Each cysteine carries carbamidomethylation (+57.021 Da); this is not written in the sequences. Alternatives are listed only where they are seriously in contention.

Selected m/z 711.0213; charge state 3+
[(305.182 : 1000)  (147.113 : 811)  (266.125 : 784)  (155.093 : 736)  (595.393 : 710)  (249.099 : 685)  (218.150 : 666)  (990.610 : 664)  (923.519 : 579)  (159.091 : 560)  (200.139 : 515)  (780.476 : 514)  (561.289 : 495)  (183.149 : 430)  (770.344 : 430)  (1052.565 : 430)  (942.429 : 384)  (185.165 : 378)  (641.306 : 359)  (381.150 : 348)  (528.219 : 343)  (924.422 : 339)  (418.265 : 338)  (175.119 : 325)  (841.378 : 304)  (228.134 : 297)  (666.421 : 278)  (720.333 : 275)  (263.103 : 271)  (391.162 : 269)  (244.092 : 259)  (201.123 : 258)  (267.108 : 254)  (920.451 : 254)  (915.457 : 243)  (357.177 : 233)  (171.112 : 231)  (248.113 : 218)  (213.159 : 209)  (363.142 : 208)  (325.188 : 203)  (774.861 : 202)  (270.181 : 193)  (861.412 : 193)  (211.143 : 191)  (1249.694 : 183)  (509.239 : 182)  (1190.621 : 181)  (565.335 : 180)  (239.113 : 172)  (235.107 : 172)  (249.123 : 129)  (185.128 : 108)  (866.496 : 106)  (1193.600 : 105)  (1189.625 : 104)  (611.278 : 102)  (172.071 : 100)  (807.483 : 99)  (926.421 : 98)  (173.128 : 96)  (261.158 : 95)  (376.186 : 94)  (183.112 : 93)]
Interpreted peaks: 147.11: y1, 200.14: y2-H2O, 201.12: y2-NH3, 218.15: y2, 235.11: DF-CO internal, 239.11: TH internal, 244.09: QD internal, 248.11: b2-H2O, 249.10: b2-NH3, 249.12: TF internal, 261.16: FI internal, 263.10: DF internal, 266.13: b2, 267.11: HE internal, 305.18: y3, 363.14: b3-H2O, 376.19: DFI internal, 381.15: b3, 391.16: QDF internal, 418.27: y4, 528.22: b4, 565.34: y5, 641.31: b5, 770.34: b6, 774.86: b14-H2O^2, 841.38: b7, 866.50: y8, 923.52: y9, 924.42: b8-H2O, 942.43: b8, 1052.57: y10, 1189.63: y11
Proposed peptides:
1) HQDFIEATHEGSLTFLSAK | confident
Modifications: none; Chemical formula: C95H143N25O31; Monoisotopic mass: 2130.0382 Da; Intensity explained: 56%; Stretches of unproven order: H1-Q2, S12-T14

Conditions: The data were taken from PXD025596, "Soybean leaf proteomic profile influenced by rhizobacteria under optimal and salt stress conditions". Material from Glycine max was analysed. The sample: material: leaf; setting: growth chamber, vermiculite; time: 28 days after planting. Protein digestion was performed with trypsin. MS/MS acquired on Q Exactive HF.